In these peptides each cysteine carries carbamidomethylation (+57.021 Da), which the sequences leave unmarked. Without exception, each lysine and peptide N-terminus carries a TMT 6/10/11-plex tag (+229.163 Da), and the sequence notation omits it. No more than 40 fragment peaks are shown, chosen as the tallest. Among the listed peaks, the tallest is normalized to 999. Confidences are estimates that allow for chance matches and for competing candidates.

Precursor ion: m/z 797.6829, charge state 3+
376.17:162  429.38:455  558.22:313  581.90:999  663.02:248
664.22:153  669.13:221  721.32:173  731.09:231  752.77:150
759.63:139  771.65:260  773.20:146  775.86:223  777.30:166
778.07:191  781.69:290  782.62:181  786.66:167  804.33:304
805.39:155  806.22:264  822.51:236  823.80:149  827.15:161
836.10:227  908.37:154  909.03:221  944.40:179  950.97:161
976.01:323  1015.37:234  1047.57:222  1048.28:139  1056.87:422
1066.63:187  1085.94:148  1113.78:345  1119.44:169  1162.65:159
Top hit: AQPYDPNFYDETYDYGGF
Conf.: firm
Taxon: Homo sapiens
Measured neutral mass: 2390.027 Da
Order not shown by the fragments: A1-Q2, P3-D5, P6-N7, Y9-E11, D14-Y15
Interpreted peaks:
376.17:162(none)  429.38:455(b2)  558.22:313(y5)  581.90:999(b8++)  663.02:248(none)
664.22:153(none)  669.13:221(none)  721.32:173(y6)  731.09:231(none)  752.77:150(none)
759.63:139(none)  771.65:260(none)  773.20:146(none)  775.86:223(none)  777.30:166(none)
778.07:191(none)  781.69:290(none)  782.62:181(none)  786.66:167(none)  804.33:304(b5)
805.39:155(b5 M+1)  806.22:264(none)  822.51:236(y7)  823.80:149(none)  827.15:161(b12-H2O++)
836.10:227(b12++)  908.37:154(none)  909.03:221(none)  944.40:179(none)  950.97:161(none)
976.01:323(none)  1015.37:234(b7)  1047.57:222(b15-H2O++)  1048.28:139(none)  1056.87:422(b15++)
1066.63:187(none)  1085.94:148(none)  1113.78:345(b17++)  1119.44:169(none)  1162.65:159(b8)

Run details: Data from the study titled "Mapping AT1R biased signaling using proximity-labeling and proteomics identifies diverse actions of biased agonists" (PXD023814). The sample is from Homo sapiens. The sample: material: cells (streptavidin-enriched proximity-labeled proteins); genotype: doxycycline-inducible AT1R-APEX overexpression; extract: biotin-streptavidin enrichment; method: TMT multiplexed labeling, Orbitrap. Digestion of the proteins employed trypsin. Peptide fragmentation: CID. Fragment m/z values are accurate only to about 0.5.